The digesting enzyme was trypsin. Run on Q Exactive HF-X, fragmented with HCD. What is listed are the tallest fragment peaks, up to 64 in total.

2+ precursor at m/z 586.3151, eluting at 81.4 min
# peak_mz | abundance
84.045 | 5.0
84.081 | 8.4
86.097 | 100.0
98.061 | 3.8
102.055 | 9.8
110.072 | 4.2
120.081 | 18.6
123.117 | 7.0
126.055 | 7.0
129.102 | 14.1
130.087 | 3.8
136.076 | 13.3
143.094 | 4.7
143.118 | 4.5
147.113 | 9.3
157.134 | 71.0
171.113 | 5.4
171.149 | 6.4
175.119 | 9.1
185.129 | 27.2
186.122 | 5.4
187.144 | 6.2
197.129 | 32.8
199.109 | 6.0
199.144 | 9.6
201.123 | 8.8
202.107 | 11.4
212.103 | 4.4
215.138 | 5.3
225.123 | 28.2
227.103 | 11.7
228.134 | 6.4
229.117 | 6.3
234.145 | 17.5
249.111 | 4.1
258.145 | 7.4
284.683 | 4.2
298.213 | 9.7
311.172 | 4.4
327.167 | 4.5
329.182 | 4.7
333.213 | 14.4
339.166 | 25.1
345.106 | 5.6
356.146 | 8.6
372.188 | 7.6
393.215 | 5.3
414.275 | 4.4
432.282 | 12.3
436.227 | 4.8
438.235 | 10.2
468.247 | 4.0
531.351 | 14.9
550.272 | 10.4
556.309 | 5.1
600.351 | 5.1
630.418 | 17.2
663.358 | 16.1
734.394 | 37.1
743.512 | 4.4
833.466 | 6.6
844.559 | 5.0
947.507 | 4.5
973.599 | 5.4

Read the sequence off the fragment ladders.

The precursor at m/z 586.3151 with charge 2+ has a neutral mass of 1170.616 Da.

Beginning at water plus a proton (19.018), read the y ions from the C-terminus:
y1 175.119: +156.101 = R
y? 436.227: +261.108 = a gap that may be F + N (this step gives no order)
y? 550.272: +114.045 = N
y? 663.358: +113.086 = L/I
y? 734.394: +71.036 = A
y? 833.466: +99.072 = V
y? 947.507: +114.041 = N
From the last y ion to the whole peptide (MH+): 224.12 = a gap that this step does not resolve

b ions, from the N-terminus, starting at a proton (1.007):
b1 126.055: +125.048 = P with the terminal +27.99
b2 225.123: +99.068 = V
b3 339.166: +114.043 = N
b4 438.235: +99.069 = V

Sequence with mass gaps: (fo)-PVNVALN[261.108]R. Any L could be I.

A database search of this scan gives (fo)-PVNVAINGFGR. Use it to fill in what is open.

261.108: GFG, 261.111 by calculation
Calculated mass 1170.615 Da; observed 1170.616 Da.

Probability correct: 85%
Peak identities:
imm(L/I) 86.097
a_1 98.061
imm(F) 120.081
b_1 126.055
int. VA-28 143.118
int. AI-28 157.134
int. VA 171.113
y_1 175.119
int. AI 185.129
a_2 197.129
b_2 225.123
int. IN 228.134
a_3 311.172
b_3 339.166
y_4 436.227
b_4 438.235
y_5 550.272
y_6 663.358
y_7 734.394
y_8 833.466
y_9 947.507